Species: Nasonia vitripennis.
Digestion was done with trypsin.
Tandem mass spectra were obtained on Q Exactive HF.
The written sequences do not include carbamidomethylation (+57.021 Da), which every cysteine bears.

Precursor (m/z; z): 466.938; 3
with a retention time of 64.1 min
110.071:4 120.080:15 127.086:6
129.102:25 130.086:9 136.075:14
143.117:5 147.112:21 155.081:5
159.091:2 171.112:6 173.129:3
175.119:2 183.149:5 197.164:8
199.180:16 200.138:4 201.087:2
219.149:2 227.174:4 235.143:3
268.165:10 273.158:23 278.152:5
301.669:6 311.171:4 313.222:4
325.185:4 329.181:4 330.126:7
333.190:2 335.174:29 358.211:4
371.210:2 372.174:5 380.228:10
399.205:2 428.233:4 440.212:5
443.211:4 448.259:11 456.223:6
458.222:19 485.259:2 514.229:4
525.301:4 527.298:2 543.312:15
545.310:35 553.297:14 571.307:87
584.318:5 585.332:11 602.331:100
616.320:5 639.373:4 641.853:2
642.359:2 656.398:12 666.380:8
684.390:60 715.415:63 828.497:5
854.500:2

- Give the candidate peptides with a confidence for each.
  KAEEILLGPLGMK
Conf.: 99%

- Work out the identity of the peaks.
  602.33 y6, 571.31 b5, 715.42 y7, 684.39 b6, 545.31 y5, 335.17 y3, 129.10 y1-H2O, 273.16 y5++, 147.11 y1, 458.22 b4, 199.18 int. IL-CO, 543.31 a5, 553.30 b5-H2O, 656.40 a6, 448.26 y4, 268.17 int. LGP, 130.09 y1-NH3, 666.38 b6-H2O, 330.13 int. AEE, 171.11 int. LG, 127.09 int. GP-CO, 301.67 y6++, 440.21 b4-H2O, 155.08 int. GP, 372.17 int. EEI, 278.15 y2, 143.12 int. LG-CO, 828.50 y8, 227.17 int. IL, 311.17 b3-H2O, 325.19 int. GPLG, 329.18 b3, 443.21 int. AEEI, 200.14 b2, 358.21 y7++, 854.50 b8, 399.21 int. PLGM, 527.30 y10-NH3++, 485.26 int. EEIL, 201.09 int. AE

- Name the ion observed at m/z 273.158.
  The identity of the m/z 273.158 peak is y5++: the last 5 residues (PLGMK), charge 2+.